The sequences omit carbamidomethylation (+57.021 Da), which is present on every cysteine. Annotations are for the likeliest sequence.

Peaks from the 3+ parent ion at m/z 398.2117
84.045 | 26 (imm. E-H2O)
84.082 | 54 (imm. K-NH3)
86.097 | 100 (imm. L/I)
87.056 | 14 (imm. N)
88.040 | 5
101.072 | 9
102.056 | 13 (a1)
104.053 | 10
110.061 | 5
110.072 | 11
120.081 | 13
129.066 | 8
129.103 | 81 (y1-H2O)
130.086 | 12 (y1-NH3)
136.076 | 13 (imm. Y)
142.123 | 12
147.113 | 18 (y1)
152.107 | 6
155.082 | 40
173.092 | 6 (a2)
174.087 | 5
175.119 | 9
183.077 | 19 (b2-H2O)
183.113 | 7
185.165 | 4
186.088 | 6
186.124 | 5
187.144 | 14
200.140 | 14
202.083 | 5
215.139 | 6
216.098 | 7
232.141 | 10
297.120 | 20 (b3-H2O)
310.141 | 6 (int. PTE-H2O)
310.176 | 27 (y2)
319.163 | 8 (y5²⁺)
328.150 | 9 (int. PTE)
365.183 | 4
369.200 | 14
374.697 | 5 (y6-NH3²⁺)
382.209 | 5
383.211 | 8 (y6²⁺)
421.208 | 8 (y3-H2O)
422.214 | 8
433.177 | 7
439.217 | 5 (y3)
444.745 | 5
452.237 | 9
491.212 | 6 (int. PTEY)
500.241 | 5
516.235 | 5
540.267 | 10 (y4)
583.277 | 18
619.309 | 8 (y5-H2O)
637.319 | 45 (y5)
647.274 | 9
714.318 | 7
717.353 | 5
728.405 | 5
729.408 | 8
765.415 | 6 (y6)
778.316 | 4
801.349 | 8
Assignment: EANIKPTEYK [0.99]
PTMs: none; Elemental formula: C53H85N13O18; Calculated monoisotopic mass: 1191.6136 Da; Intensity explained: 61%; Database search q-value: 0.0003; Protein match: Zgc:152830 (zgc:152830, A0A671U9K6); Residues: 140-149; Residues whose order the peaks leave open: E1-I4

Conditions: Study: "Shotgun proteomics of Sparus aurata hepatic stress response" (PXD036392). Organism(s): Sparus aurata. Protease used: trypsin. Note that the instrument was Q Exactive.